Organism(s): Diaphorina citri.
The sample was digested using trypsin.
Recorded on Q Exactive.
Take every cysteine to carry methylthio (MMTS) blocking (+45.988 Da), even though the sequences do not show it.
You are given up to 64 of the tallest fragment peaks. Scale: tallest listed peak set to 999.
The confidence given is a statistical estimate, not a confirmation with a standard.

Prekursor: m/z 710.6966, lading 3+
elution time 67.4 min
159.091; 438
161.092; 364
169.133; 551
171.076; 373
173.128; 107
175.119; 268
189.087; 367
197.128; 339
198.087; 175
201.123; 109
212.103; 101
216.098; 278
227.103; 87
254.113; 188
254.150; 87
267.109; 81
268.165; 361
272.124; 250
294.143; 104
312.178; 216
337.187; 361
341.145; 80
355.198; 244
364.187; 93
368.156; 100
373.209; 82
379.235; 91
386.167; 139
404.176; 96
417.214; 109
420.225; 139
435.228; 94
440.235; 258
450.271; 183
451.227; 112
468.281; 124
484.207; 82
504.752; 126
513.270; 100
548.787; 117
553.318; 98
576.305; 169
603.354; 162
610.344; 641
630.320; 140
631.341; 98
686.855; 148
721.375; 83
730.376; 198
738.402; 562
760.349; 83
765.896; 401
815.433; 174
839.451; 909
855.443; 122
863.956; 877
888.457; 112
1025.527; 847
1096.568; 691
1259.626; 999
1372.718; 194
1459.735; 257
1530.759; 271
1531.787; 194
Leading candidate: TSTNPVASIYAWTQGLQHR, 99%
PTMs: none | Elemental formula: C94H144N28O29 | Error: +1.2 ppm | Bonds covered: 16 of 18 | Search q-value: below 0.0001 | Protein match: Isocitrate dehydrogenase [NADP], mitochondrial-like (LOC103517980, A0A1S3DGG4) | Organism: Diaphorina citri | Residues whose order the peaks leave open: T1-S2, T3-N4
Peak identities: 1259.626 [y10], 839.451 [y7], 863.956 [y15++], 1025.527 [y8], 1096.568 [y9], 610.344 [y5], 738.402 [y6], 169.133 [int(PV-CO)], 159.091 [imm(W)], 765.896 [y13++], 171.076 [b2-H2O], 189.087 [b2], 161.092 [a2], 268.165 [int(PVA)], 197.128 [int(PV)], 216.098 [int(TN)], 1530.759 [y13], 175.119 [y1], 440.235 [y3], 1459.735 [y12], 272.124 [b3-H2O], 355.198 [int(PVAS)], 312.178 [y2], 730.376 [y12++], 1372.718 [y11], 198.087 [int(TN-H2O)], 815.433 [y14++], 686.855 [y11++], 630.320 [y10++], 386.167 [b4-H2O], 420.225 [y7++], 504.752 [y8-NH3++], 468.281 [int(PVASI)], 855.443 [y15-NH3++], 548.787 [y9++], 201.123 [int(SI)], 173.128 [int(SI-CO)], 212.103 [int(NP)], 513.270 [y8++], 553.318 [y4], 404.176 [b4], 435.228 [int(ASIY)], 364.187 [int(SIY)], 721.375 [y6-NH3], 484.207 [b5-NH3]